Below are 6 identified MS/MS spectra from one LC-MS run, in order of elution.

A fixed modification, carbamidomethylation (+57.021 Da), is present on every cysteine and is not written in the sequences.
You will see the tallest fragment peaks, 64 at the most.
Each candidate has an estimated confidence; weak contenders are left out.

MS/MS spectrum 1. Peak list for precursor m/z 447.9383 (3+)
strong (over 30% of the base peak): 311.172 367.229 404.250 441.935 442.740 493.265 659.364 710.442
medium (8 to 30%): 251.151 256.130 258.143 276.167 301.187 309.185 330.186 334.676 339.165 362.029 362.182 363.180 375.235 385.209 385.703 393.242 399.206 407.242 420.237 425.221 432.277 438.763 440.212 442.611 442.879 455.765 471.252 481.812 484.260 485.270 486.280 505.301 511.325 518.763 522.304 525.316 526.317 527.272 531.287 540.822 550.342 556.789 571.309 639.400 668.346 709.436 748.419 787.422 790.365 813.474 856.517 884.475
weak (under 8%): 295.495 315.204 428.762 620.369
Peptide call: EIHVRPVPVAPK - strong
Explained intensity: 19%
Fragment matches:
mz,ion
315.204,y3
511.325,y5
432.277,y8(2+)
481.812,y9(2+)
550.342,y10(2+)
367.229,y10(3+)
362.182,b3-H2O
813.474,b7-H2O
407.242,b7-H2O(2+)
455.765,b8-H2O(2+)
505.301,b9-H2O(2+)
540.822,b10-H2O(2+)
441.935,parent-H2O(3+)
Likely also present: EAGVTPQHFVTR (3+, m/z 447.90): y2 276.167, y3 375.235, y4 522.304, y5 659.364, y6 787.422, y7 884.475

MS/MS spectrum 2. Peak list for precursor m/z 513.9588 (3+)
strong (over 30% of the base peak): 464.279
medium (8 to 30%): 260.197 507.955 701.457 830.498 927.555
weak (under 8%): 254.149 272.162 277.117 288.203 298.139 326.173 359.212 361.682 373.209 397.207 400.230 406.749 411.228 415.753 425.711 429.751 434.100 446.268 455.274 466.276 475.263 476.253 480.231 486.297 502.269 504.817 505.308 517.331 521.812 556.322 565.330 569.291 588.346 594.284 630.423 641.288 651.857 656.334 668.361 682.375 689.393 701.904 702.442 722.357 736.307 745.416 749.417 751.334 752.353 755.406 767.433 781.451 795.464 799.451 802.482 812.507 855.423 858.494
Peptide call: HTRPGPVIIASYTK - strong
Explained intensity: 19%
Fragment matches:
mz,ion
411.228,y3
569.291,y5
682.375,y6
795.464,y7
701.904,y13(2+)
745.416,b7
373.209,b7(2+)
858.494,b8
429.751,b8(2+)
486.297,b9(2+)
521.812,b10(2+)
565.330,b11(2+)
556.322,b11-H2O(2+)
830.498,a8
507.955,parent-H2O(3+)
Likely also present: HRADLEQTLSNVR (3+, m/z 513.61): y4 475.263, b4 480.231, y5 588.346, y6 689.393, b6 722.357

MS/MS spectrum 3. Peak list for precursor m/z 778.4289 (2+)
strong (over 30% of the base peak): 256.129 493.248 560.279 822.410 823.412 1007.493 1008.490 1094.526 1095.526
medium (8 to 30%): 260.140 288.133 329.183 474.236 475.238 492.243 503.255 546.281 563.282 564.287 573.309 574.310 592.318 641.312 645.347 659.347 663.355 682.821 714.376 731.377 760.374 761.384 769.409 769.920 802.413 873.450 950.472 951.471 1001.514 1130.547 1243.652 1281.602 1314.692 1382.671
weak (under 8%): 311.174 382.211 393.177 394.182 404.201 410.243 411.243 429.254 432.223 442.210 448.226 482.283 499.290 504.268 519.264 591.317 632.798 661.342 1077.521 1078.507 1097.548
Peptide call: KLALEQAAASAAQQR - strong
Explained intensity: 13%
Fragment matches:
mz,ion
573.309,y5
731.377,y7
802.413,y8
873.450,y9
1001.514,y10
1130.547,y11
1243.652,y12
1314.692,y13
714.376,y14(2+)
769.920,parent-NH3(2+)

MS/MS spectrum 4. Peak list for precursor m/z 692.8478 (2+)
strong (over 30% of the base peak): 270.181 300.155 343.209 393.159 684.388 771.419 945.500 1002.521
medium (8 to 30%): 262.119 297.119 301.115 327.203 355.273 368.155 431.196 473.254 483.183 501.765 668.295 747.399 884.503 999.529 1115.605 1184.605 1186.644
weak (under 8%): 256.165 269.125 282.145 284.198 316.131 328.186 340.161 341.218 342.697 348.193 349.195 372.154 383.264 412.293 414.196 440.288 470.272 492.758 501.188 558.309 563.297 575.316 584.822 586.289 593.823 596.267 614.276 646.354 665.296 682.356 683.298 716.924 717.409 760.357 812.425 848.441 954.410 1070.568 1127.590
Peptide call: EAGGADISPLMPAR - very strong
Explained intensity: 43%
Fragment matches:
mz,ion
343.209,y3
684.388,y6
771.419,y7
884.503,y8
999.529,y9
1070.568,y10
1127.590,y11
1184.605,y12
614.276,b7
297.119,b4-H2O
368.155,b5-H2O
483.183,b6-H2O
596.267,b7-H2O
683.298,b8-H2O
300.155,int ADI
301.115,int GGAD
Likely also present: VVAIGPTTASALER (2+, m/z 692.89): b3 270.181, b4 383.264, b5 440.288, y5 575.316, y6 646.354, y7 747.399, y9 945.500, y10 1002.521, y11 1115.605, y12 1186.644

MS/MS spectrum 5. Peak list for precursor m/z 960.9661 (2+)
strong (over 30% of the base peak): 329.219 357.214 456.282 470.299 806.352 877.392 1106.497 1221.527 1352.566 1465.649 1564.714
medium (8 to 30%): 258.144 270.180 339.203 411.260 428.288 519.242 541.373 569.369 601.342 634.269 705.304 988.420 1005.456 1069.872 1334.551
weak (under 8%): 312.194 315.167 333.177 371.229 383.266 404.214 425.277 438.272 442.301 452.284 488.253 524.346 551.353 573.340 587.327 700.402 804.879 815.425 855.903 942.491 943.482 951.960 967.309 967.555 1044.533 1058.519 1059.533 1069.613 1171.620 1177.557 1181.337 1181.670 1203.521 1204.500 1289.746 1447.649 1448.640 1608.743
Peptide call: VSGLVLMDTQATADDAEGK - very strong
Explained intensity: 82%
Fragment matches:
mz,ion
333.177,y3
404.214,y4
519.242,y5
634.269,y6
705.304,y7
806.352,y8
877.392,y9
1005.456,y10
1106.497,y11
1221.527,y12
1352.566,y13
1465.649,y14
1564.714,y15
357.214,b4
456.282,b5
569.369,b6
700.402,b7
815.425,b8
1044.533,b10
315.167,y3-H2O
988.420,y10-NH3
1203.521,y12-H2O
1204.500,y12-NH3
1334.551,y13-H2O
1447.649,y14-H2O
339.203,b4-H2O
438.272,b5-H2O
551.353,b6-H2O
329.219,a4
428.288,a5
541.373,a6
951.960,parent-H2O(2+)
258.144,int SGL
270.180,int GLV
383.266,int GLVL

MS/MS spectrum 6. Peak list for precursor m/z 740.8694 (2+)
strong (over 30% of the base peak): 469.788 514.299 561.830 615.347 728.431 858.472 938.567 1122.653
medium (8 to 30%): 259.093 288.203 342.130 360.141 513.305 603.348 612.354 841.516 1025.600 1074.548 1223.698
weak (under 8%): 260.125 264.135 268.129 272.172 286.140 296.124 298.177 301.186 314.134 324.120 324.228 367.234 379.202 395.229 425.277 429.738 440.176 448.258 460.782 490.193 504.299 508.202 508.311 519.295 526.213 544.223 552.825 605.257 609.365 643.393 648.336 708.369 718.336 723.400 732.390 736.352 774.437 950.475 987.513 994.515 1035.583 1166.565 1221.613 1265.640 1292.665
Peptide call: STAFSEPIEAFGPK - strong
Explained intensity: 11%
Fragment matches:
mz,ion
301.186,y3
448.258,y4
519.295,y5
648.336,y6
858.472,y8
429.738,y8(2+)
987.513,y9
1074.548,y10
1221.613,y11
1292.665,y12
260.125,b3
605.257,b6-H2O

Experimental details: Source organism: Myxococcus xanthus DK 1622. Conditions of this sample: strain: DK1622 background; material: cells. Proteins were subjected to digestion with trypsin. The instrument was Orbitrap Exploris 480, and the fragmentation method was HCD.